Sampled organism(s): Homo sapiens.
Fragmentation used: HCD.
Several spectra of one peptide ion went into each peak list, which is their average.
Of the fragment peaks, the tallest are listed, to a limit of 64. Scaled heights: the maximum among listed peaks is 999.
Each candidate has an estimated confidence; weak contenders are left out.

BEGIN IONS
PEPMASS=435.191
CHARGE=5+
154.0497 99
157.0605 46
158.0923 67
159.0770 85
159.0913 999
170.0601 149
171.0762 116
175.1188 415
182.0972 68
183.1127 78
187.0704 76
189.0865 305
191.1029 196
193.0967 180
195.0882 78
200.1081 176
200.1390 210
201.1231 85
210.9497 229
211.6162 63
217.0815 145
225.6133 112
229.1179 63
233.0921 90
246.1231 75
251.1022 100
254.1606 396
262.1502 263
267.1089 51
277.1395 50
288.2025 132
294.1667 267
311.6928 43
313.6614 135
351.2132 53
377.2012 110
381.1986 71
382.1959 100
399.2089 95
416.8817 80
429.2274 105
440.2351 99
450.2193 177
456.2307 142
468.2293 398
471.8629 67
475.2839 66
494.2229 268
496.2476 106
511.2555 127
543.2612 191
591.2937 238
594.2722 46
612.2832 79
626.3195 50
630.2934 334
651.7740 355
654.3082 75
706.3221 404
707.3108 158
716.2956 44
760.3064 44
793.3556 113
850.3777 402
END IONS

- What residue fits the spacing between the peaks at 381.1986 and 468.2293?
  Gap 87.0307: serine (S), residue mass 87.0320.

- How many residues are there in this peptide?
  19 residues in total.

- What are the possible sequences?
  RHSSWSEGEEHGYSSGHSR
Chance of being right: 99%

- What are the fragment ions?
  y1-NH3 at 158.09; internal EG-CO at 159.08; immonium W at 159.09; y1 at 175.12; b3-H2O++ at 182.10; internal EG at 187.07; internal SE-CO at 189.09; b3++ at 191.10; internal HG at 195.09; y3++ at 200.11; internal SE at 217.08; b4-H2O++ at 225.61; internal YS-H2O at 233.09; internal YS at 251.10; y2 at 262.15; internal EH at 267.11; b2-NH3 at 277.14; b2 at 294.17; b3 at 381.20; y3 at 399.21; a4 at 440.24; b4-H2O at 450.22; y4 at 456.23; b4 at 468.23; y9++ at 494.22; y5 at 543.26; y6-H2O at 612.28; a5 at 626.32; y6 at 630.29; y12++ at 651.77; b5 at 654.31; y13++ at 716.30; y7 at 793.36; y8 at 850.38

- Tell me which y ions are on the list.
  y1, y2, y3, y4, y5, y6, y7, y8, y9, y12 and y13.

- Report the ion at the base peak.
  That's immonium W at m/z 159.0913, in other words the immonium ion of tryptophan.

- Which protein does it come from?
  Filaggrin-2 (FLG2, Q5D862), residues 130 to 148.